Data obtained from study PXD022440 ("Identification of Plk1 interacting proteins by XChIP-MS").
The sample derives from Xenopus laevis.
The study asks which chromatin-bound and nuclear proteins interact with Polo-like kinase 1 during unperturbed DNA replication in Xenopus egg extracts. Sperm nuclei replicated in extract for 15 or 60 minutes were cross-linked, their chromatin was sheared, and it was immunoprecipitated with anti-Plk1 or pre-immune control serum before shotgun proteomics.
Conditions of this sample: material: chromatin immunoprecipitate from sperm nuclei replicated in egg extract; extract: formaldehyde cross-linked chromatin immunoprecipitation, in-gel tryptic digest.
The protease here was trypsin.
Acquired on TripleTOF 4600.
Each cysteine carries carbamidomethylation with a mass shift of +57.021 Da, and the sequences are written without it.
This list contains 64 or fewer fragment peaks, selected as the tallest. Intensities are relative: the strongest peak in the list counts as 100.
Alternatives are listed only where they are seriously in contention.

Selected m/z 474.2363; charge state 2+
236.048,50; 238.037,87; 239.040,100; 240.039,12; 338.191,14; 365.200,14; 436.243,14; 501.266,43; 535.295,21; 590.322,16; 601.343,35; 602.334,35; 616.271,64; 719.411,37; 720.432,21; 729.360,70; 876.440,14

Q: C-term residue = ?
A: That is arginine (R).

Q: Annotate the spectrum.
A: 616.271 = y4 | 729.360 = y5 | 876.440 = y6

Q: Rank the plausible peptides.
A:
#1 AFLDYYR	0.95